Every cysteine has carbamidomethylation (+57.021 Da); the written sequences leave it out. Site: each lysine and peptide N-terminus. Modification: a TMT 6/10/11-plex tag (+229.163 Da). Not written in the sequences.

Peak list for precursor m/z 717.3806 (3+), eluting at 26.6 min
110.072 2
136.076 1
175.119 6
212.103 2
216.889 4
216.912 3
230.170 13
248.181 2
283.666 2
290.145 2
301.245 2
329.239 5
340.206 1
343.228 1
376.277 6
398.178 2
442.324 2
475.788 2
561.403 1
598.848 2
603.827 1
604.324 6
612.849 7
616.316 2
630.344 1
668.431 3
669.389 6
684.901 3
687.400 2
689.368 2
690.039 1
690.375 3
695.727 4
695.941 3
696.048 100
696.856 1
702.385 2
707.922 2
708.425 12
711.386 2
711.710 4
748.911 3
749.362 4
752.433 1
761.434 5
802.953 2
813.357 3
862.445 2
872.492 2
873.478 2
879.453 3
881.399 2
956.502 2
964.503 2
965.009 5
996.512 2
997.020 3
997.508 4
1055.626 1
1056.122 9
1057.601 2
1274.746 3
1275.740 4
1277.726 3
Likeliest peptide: VLSRPNAQELPSM[+31.9898]YQR
Match probability: 40%
Alternatives: none in contention
Neutral mass: 2149.120 Da
Annotation: 136.076 immonium Y, 175.119 y1, 230.170 intact tag, 301.245 a1, 329.239 b1, 343.228 b4²⁺, 398.178 y6-H2O²⁺, 442.324 b2, 475.788 b7-NH3²⁺, 612.849 b9²⁺, 668.431 b4-NH3, 669.389 b10²⁺, 711.710 precursor-NH3³⁺, 752.433 b12-H2O²⁺, 761.434 b12²⁺, 813.357 y6

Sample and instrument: Species of origin: Rattus norvegicus. Sample details: material: adenohypophysis; multiplexed conditions: negative control and GnRH (gonadorelin) treated. Cleavage enzyme: trypsin. Instrument: Q Exactive HF, HCD.